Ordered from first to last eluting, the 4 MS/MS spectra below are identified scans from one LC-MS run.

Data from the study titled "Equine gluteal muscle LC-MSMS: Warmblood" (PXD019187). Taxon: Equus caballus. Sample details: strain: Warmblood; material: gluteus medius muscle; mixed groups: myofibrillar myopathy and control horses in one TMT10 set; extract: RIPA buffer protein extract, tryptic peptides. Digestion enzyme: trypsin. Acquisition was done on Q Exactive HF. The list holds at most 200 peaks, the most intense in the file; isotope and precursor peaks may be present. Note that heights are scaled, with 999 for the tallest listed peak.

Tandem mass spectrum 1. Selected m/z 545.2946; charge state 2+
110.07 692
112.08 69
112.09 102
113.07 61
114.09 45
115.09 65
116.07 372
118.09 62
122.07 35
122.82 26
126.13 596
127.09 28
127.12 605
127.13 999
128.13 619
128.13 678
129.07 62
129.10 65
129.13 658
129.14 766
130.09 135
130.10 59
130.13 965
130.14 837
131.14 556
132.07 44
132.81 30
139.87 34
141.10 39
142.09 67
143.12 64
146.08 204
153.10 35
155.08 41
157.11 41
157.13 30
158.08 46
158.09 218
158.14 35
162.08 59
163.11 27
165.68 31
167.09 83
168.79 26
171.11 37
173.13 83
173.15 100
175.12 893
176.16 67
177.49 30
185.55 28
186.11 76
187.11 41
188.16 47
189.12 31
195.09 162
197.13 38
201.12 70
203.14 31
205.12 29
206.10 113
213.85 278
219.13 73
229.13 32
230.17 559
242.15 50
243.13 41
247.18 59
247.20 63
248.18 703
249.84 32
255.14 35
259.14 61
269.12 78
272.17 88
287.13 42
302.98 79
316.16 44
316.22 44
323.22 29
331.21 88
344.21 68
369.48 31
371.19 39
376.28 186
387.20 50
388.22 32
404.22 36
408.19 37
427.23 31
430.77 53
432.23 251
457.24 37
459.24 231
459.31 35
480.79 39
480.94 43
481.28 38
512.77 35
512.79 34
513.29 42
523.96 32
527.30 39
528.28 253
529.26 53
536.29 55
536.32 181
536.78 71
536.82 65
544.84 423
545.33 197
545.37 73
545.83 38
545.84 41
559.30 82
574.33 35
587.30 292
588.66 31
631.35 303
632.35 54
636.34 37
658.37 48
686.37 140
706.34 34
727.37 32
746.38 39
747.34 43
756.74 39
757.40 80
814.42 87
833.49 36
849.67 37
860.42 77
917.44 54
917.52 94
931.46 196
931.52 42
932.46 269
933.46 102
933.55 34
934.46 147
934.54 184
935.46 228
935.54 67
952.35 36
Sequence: [+229.1629]-NDGAVAGTR
Match confidence: almost certain
Modifications: a TMT 6/10/11-plex tag on the N-terminus
Intensity explained: 53%
Bond coverage: 8 of 8
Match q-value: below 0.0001
Order taken from the database: none
Fragment assignments: 175.12 [y1 +R], 404.22 [y4 +AGT], 574.33 [y6 +AV], 631.35 [y7 +G], 746.38 [y8 +D], 344.21 [b1 +[+229.1629]-N], 459.24 [b2 +D], 587.30 [b4 +GA], 686.37 [b5 +V], 757.40 [b6 +A], 814.42 [b7 +G], 157.11 [y1-18], 158.09 [y1-17], 259.14 [y2-17], 316.16 [y3-17], 387.20 [y4-17], 316.22 [a1], 559.30 [a4], 658.37 [a5], 536.29 [precursor-18^2+], 536.78 [precursor-17^2+], 242.15 [AVA internal], 112.09 [imm(R-17)], 230.17 [intact tag], 126.13 [tag reporter], 127.12 [tag reporter], 127.13 [tag reporter], 128.13 [tag reporter], 128.13 [tag reporter], 129.13 [tag reporter], 129.14 [tag reporter], 130.13 [tag reporter], 130.14 [tag reporter], 131.14 [tag reporter], 632.35 [y7 13C]

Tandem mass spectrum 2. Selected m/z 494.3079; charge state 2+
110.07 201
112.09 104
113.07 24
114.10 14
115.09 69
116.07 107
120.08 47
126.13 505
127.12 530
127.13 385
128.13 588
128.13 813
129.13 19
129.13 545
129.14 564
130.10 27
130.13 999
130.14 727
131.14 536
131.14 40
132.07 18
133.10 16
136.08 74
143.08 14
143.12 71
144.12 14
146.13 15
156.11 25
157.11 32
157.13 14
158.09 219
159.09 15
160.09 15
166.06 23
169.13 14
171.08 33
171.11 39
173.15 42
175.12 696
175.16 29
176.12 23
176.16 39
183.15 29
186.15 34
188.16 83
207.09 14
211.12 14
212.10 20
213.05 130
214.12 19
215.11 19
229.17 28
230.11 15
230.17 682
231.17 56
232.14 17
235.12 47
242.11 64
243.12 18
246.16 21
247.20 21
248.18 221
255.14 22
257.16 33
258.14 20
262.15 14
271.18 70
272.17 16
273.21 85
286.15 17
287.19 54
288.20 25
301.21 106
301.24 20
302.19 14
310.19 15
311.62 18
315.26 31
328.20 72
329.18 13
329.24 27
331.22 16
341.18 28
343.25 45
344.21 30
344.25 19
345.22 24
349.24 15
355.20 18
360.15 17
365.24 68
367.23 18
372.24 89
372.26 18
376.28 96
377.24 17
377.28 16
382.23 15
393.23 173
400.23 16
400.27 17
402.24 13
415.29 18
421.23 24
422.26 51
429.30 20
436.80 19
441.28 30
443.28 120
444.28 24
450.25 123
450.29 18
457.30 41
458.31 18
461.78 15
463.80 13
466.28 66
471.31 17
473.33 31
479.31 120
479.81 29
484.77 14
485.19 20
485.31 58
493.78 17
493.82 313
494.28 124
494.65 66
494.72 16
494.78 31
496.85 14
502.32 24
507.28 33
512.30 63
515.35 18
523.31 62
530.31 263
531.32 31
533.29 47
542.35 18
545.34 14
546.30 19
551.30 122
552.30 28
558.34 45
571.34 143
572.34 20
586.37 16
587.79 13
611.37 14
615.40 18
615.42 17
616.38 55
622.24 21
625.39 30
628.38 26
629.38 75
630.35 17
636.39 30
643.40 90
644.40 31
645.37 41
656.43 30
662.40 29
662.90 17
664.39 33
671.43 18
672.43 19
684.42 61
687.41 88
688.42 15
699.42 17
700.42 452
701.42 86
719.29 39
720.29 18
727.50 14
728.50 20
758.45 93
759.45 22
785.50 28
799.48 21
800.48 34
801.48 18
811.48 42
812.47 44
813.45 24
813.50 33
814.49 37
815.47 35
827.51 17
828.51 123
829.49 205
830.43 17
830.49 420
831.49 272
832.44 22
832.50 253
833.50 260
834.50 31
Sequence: [+229.1629]-AAASLGIR
Match confidence: almost certain
Modifications: a TMT 6/10/11-plex tag on the N-terminus
Intensity explained: 60%
Bond coverage: 7 of 7
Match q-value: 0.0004
Order taken from the database: none
Fragment assignments: 175.12 [y1 +R], 288.20 [y2 +I], 345.22 [y3 +G], 458.31 [y4 +L], 545.34 [y5 +S], 616.38 [y6 +A], 687.41 [y7 +A], 344.21 [y7^2+], 301.21 [b1 +[+229.1629]-A], 372.24 [b2 +A], 443.28 [b3 +A], 530.31 [b4 +S], 643.40 [b5 +L], 700.42 [b6 +G], 813.50 [b7 +I], 157.11 [y1-18], 158.09 [y1-17], 271.18 [y2-17], 328.20 [y3-17], 441.28 [y4-17], 512.30 [b4-18], 625.39 [b5-18], 273.21 [a1], 344.25 [a2], 415.29 [a3], 502.32 [a4], 615.40 [a5], 672.43 [a6], 785.50 [a7], 485.31 [precursor-18^2+], 212.10 [AAS-18 internal], 230.11 [AAS internal], 258.14 [SLG internal], 329.18 [ASLG internal], 112.09 [imm(R-17)], 230.17 [intact tag], 126.13 [tag reporter], 127.12 [tag reporter], 127.13 [tag reporter], 128.13 [tag reporter], 128.13 [tag reporter], 129.13 [tag reporter], 129.13 [tag reporter], 129.14 [tag reporter], 130.13 [tag reporter], 130.14 [tag reporter], 131.14 [tag reporter], 131.14 [tag reporter], 176.12 [y1 13C], 231.17 [intact tag 13C], 444.28 [b3 13C], 531.32 [b4 13C], 644.40 [b5 13C], 688.42 [y7 13C], 701.42 [b6 13C]

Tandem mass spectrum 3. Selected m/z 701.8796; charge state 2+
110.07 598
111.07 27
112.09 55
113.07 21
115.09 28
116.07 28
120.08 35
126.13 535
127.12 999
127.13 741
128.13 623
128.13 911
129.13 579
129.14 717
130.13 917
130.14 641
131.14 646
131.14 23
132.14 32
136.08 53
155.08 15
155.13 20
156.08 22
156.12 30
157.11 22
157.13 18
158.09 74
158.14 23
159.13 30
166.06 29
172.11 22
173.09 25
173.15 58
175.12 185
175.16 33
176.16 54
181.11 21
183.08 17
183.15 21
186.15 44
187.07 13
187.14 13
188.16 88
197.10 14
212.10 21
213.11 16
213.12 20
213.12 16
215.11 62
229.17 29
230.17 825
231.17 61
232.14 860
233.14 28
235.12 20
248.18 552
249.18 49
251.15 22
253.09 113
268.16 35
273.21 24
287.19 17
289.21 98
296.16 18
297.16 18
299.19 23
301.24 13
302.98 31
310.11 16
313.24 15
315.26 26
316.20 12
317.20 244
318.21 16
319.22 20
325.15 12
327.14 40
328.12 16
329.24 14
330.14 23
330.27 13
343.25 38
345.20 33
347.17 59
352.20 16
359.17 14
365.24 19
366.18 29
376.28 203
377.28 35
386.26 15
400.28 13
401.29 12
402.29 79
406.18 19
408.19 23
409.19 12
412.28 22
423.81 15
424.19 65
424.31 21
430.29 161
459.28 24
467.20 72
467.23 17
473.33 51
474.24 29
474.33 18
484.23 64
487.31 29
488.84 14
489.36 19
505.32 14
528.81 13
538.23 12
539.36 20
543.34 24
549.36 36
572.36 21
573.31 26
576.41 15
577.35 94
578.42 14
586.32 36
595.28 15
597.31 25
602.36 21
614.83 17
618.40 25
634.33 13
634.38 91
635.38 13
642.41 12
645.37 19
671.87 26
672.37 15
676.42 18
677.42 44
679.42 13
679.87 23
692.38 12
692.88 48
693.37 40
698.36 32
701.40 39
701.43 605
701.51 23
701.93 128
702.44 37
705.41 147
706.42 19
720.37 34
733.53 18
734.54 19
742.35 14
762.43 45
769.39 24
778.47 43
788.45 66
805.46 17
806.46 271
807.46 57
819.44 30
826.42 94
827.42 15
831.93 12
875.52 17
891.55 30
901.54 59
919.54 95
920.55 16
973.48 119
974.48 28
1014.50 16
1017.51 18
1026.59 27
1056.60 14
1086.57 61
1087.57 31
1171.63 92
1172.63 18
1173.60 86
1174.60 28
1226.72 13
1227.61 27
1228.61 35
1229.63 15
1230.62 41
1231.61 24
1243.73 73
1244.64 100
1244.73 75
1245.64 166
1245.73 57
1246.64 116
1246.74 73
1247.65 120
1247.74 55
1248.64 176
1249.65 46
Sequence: [+229.1629]-SLFGATIHDGR
Match confidence: almost certain
Modifications: a TMT 6/10/11-plex tag on the N-terminus
Intensity explained: 71%
Bond coverage: 10 of 10
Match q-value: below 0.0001
Order taken from the database: none
Fragment assignments: 175.12 [y1 +R], 232.14 [y2 +G], 347.17 [y3 +D], 484.23 [y4 +H], 597.31 [y5 +I], 698.36 [y6 +T], 769.39 [y7 +A], 826.42 [y8 +G], 973.48 [y9 +F], 1086.57 [y10 +L], 317.20 [b1 +[+229.1629]-S], 430.29 [b2 +L], 577.35 [b3 +F], 634.38 [b4 +G], 705.41 [b5 +A], 806.46 [b6 +T], 919.54 [b7 +I], 1056.60 [b8 +H], 528.81 [b8^2+], 1171.63 [b9 +D], 586.32 [b9^2+], 614.83 [b10^2+ +G], 157.11 [y1-18], 158.09 [y1-17], 215.11 [y2-17], 330.14 [y3-17], 467.20 [y4-17], 412.28 [b2-18], 788.45 [b6-18], 901.54 [b7-18], 289.21 [a1], 402.29 [a2], 549.36 [a3], 677.42 [a5], 778.47 [a6], 891.55 [a7], 692.88 [precursor-18^2+], 155.08 [AT-18 internal], 173.09 [AT internal], 251.15 [IH internal], 253.09 [HD internal], 310.11 [HDG internal], 352.20 [TIH internal], 366.18 [IHD internal], 467.23 [TIHD internal], 110.07 [imm(H)], 112.09 [imm(R-17)], 120.08 [imm(F)], 230.17 [intact tag], 126.13 [tag reporter], 127.12 [tag reporter], 127.13 [tag reporter], 128.13 [tag reporter], 128.13 [tag reporter], 129.13 [tag reporter], 129.14 [tag reporter], 130.13 [tag reporter], 130.14 [tag reporter], 131.14 [tag reporter], 131.14 [tag reporter], 111.07 [imm(H) 13C], 132.14 [tag reporter 13C], 231.17 [intact tag 13C], 233.14 [y2 13C], 318.21 [b1 13C], 635.38 [b4 13C], 693.37 [precursor-18^2+ 13C], 706.42 [b5 13C], 807.46 [b6 13C], 827.42 [y8 13C], 920.55 [b7 13C], 974.48 [y9 13C], 1087.57 [y10 13C], 1172.63 [b9 13C]

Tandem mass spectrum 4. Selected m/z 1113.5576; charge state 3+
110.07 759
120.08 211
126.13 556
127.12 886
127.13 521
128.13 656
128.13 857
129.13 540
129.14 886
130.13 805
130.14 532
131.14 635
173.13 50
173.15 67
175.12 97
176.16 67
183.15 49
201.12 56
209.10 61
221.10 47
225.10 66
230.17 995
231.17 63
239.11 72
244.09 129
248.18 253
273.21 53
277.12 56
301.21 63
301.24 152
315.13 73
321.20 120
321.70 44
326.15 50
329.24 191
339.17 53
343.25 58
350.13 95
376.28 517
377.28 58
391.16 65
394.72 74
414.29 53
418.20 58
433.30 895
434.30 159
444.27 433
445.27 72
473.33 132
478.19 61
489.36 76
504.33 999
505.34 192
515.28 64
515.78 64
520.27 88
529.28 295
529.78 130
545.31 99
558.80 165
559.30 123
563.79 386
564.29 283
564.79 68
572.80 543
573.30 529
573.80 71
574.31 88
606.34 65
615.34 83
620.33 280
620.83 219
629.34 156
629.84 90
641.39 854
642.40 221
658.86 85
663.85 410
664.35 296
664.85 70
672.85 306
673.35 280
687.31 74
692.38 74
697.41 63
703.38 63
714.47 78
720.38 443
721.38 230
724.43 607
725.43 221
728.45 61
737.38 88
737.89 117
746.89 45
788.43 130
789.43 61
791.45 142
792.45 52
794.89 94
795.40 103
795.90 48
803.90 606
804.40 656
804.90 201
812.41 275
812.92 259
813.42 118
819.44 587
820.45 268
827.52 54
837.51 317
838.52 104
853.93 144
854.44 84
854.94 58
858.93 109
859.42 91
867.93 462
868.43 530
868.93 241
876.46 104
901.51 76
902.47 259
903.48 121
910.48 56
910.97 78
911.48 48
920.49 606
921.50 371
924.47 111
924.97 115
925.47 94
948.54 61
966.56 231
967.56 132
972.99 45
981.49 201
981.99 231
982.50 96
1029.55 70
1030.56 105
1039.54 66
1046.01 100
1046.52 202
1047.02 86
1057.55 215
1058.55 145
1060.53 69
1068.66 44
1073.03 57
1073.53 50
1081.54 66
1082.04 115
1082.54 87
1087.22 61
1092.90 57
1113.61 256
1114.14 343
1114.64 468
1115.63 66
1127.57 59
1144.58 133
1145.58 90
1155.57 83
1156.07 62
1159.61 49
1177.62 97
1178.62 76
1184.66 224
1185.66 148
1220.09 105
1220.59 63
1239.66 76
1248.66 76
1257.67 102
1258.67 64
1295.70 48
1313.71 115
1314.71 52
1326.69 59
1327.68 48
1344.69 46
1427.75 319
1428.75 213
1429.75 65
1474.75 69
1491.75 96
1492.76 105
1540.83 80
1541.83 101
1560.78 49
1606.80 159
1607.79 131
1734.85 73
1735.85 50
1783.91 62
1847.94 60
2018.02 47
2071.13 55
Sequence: [+229.1629]-VDEFVTHSLSFDQINEAFELM[+15.9949]HAGK[+229.1629]
Match confidence: almost certain
Modifications: a TMT 6/10/11-plex tag on the N-terminus, oxidation on M21 and a TMT 6/10/11-plex tag on K25
Intensity explained: 85%
Bond coverage: 22 of 24
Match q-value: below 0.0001
Order taken from the database: E3-F4, F11-D12
Fragment assignments: 376.28 [y1 +K[+229.1629]], 433.30 [y2 +G], 504.33 [y3 +A], 641.39 [y4 +H], 321.20 [y4^2+], 788.43 [y5 +M[+15.9949]], 394.72 [y5^2+], 901.51 [y6 +L], 1030.56 [y7 +E], 515.78 [y7^2+], 1177.62 [y8 +F], 1248.66 [y9 +A], 329.24 [b1 +[+229.1629]-V], 444.27 [b2 +D], 720.38 [b4 +EF], 819.44 [b5 +V], 920.49 [b6 +T], 1057.55 [b7 +H], 529.28 [b7^2+], 1144.58 [b8 +S], 572.80 [b8^2+], 1257.67 [b9 +L], 629.34 [b9^2+], 1344.69 [b10 +S], 672.85 [b10^2+], 1606.80 [b12 +FD], 803.90 [b12^2+], 1734.85 [b13 +Q], 867.93 [b13^2+], 1847.94 [b14 +I], 924.47 [b14^2+], 981.49 [b15^2+ +N], 1046.01 [b16^2+ +E], 1081.54 [b17^2+ +A], 724.43 [y5-64], 837.51 [y6-64], 966.56 [y7-64], 1159.61 [y8-18], 1184.66 [y9-64], 1313.71 [y10-64], 1427.75 [y11-64], 1540.83 [y12-64], 1783.91 [y14-64], 2018.02 [y16-64], 902.47 [b6-18], 1039.54 [b7-18], 520.27 [b7-18^2+], 563.79 [b8-18^2+], 1239.66 [b9-18], 620.33 [b9-18^2+], 1326.69 [b10-18], 663.85 [b10-18^2+], 737.38 [b11-18^2+], 794.89 [b12-18^2+], 858.93 [b13-18^2+], 1073.03 [b17-17^2+], 301.24 [a1], 545.31 [a3], 692.38 [a4], 791.45 [a5], 1029.55 [a7], 173.13 [VT-28 internal], 201.12 [VT internal], 209.10 [HA internal], 221.10 [TH-18 internal], 225.10 [HS internal], 239.11 [TH internal], 244.09 [DQ internal], 277.12 [EF internal], 315.13 [NEA internal], 326.15 [THS internal], 350.13 [SFD internal], 391.16 [FDQ internal], 478.19 [SFDQ internal], 110.07 [imm(H)], 120.08 [imm(F)], 230.17 [intact tag], 126.13 [tag reporter], 127.12 [tag reporter], 127.13 [tag reporter], 128.13 [tag reporter], 128.13 [tag reporter], 129.13 [tag reporter], 129.14 [tag reporter], 130.13 [tag reporter], 130.14 [tag reporter], 131.14 [tag reporter], 231.17 [intact tag 13C], 321.70 [y4^2+ 13C], 377.28 [y1 13C], 434.30 [y2 13C], 445.27 [b2 13C], 505.34 [y3 13C], 529.78 [b7^2+ 13C], 564.29 [b8-18^2+ 13C], 564.79 [b8-18^2+ 13C2], 573.30 [b8^2+ 13C], 573.80 [b8^2+ 13C2], 620.83 [b9-18^2+ 13C], 629.84 [b9^2+ 13C], 642.40 [y4 13C], 664.35 [b10-18^2+ 13C], 664.85 [b10-18^2+ 13C2], 673.35 [b10^2+ 13C], 721.38 [b4 13C], 725.43 [y5-64 13C], 737.89 [b11-18^2+ 13C], 789.43 [y5 13C], 792.45 [a5 13C], 795.40 [b12-18^2+ 13C], 795.90 [b12-18^2+ 13C2], 804.40 [b12^2+ 13C], 804.90 [b12^2+ 13C2], 820.45 [b5 13C], 838.52 [y6-64 13C], 859.42 [b13-18^2+ 13C], 868.43 [b13^2+ 13C], 868.93 [b13^2+ 13C2], 903.48 [b6-18 13C], 921.50 [b6 13C], 924.97 [b14^2+ 13C], 925.47 [b14^2+ 13C2], 967.56 [y7-64 13C], 981.99 [b15^2+ 13C], 982.50 [b15^2+ 13C2], 1046.52 [b16^2+ 13C], 1047.02 [b16^2+ 13C2], 1058.55 [b7 13C], 1073.53 [b17-17^2+ 13C], 1082.04 [b17^2+ 13C], 1082.54 [b17^2+ 13C2], 1145.58 [b8 13C], 1178.62 [y8 13C], 1185.66 [y9-64 13C], 1258.67 [b9 13C], 1314.71 [y10-64 13C], 1327.68 [b10-18 13C], 1428.75 [y11-64 13C], 1429.75 [y11-64 13C2], 1541.83 [y12-64 13C], 1607.79 [b12 13C], 1735.85 [b13 13C]